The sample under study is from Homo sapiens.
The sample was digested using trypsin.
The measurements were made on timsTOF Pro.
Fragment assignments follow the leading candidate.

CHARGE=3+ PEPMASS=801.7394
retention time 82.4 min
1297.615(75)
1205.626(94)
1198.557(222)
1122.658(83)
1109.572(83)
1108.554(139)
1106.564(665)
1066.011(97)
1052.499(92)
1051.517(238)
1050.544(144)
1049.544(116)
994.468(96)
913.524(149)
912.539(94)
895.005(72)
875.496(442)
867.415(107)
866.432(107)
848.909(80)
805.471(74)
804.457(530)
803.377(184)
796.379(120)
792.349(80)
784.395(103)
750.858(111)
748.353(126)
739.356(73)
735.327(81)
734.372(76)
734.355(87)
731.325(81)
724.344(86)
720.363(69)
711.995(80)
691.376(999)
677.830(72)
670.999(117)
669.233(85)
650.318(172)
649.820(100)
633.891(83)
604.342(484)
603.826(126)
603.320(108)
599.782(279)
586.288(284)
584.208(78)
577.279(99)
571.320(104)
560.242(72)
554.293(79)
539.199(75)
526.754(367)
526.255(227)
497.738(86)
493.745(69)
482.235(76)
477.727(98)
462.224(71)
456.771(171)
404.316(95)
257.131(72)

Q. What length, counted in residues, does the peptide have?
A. 22 residues long.

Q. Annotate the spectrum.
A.
b9 2+ 497.74
b10 2+ 526.26
b11 2+ 599.78
y11 2+ 603.32
y11 2+ isotope 603.83
y5 604.34
b13 2+ 677.83
y6 691.38
b6 724.34
y7 804.46
y8 875.50
b9 994.47
y9 1049.54
y9 isotope 1050.54
y10 1106.56
b11 1198.56
y11 1205.63
b12 1297.62

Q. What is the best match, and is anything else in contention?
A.
1) FLHNPDAAQGFVGC(+71.04)ALSSTIQR, probability 99%